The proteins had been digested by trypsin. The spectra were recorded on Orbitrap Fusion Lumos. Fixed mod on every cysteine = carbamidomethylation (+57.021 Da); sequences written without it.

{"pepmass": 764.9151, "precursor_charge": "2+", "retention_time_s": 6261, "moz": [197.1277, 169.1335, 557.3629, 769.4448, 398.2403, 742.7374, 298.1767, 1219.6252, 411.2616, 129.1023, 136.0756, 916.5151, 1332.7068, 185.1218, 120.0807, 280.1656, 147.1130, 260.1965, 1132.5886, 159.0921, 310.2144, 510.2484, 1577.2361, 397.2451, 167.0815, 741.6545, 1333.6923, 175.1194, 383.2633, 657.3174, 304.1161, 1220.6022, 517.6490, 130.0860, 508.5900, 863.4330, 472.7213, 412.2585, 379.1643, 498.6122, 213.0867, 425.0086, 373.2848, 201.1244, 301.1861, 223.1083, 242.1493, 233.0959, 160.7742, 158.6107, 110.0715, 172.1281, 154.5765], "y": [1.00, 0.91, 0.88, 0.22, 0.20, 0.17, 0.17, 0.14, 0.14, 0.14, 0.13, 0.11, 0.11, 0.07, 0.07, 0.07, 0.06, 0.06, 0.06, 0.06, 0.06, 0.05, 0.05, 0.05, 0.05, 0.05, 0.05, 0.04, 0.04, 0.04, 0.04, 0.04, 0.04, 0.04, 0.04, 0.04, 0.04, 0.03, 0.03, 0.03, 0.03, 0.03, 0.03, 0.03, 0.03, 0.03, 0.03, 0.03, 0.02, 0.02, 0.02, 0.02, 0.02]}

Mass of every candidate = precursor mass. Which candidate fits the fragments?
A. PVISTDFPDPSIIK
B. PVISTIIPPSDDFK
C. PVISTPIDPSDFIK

A = PVISTDFPDPSIIK. Number of matched b and y ions: 12 for A, 7 for B and 8 for C.

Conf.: 99%
Fragment assignments: 120.0807 -> imm(F) | 129.1023 -> y1-H2O | 130.0860 -> y1-NH3 | 147.1130 -> y1 | 169.1335 -> a2 | 197.1277 -> b2 | 201.1244 -> internal IS | 213.0867 -> internal PD | 260.1965 -> y2 | 280.1656 -> internal PSI-H2O | 298.1767 -> internal PSI | 304.1161 -> internal STD | 310.2144 -> b3 | 373.2848 -> y3 | 397.2451 -> b4 | 411.2616 -> internal PSII | 557.3629 -> y5 | 769.4448 -> y7 | 916.5151 -> y8 | 1132.5886 -> y10 | 1219.6252 -> y11 | 1332.7068 -> y12